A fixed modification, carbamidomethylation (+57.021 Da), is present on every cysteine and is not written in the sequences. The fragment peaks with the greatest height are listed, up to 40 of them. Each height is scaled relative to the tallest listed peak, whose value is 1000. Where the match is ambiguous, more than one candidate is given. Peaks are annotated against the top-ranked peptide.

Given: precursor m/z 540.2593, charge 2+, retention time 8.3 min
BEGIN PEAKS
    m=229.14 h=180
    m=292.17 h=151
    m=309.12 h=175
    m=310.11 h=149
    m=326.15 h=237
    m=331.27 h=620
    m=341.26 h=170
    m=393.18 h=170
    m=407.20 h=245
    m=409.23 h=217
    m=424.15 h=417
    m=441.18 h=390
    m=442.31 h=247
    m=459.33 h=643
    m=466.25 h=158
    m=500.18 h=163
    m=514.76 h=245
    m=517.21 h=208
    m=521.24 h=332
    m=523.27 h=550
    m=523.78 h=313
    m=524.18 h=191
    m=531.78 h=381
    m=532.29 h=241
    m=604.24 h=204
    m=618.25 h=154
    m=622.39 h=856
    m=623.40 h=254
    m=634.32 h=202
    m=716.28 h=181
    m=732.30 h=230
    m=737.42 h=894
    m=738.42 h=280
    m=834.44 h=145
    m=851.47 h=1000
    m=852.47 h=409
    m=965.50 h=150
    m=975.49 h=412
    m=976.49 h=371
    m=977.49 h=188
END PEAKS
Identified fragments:
331.27 y3
459.33 y4
622.39 y5
737.42 y6
851.47 y7
965.50 y8
229.14 b2
326.15 b3-17
441.18 b4-17
604.24 b5-17
732.30 b6-17
834.44 y7-17 or a7
623.40 y5 M+1
738.42 y6 M+1
852.47 y7 M+1
Sequence: NNNDYQIAK
Confidence in the match: very strong
Theoretical neutral mass: 1078.5043 Da; From protein: Sterol 24-C-methyltransferase ERG6 (ERG6, P25087); Residues: 149-157; Organism: Saccharomyces cerevisiae; Neutral mass: 1078.504 Da; Order not shown by the fragments: I7-K9

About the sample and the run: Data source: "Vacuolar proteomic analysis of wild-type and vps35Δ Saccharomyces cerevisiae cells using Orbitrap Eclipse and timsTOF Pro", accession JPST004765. Species sampled: Saccharomyces cerevisiae. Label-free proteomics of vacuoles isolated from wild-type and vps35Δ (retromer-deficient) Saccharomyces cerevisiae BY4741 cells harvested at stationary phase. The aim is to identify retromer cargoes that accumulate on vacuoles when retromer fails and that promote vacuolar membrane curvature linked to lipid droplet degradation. Recorded for this sample: strain: BY4741; material: isolated vacuoles; genotype: wild type; time: stationary phase. Protease for the digest: trypsin. The fragment scans are low resolution (about ±0.5 m/z).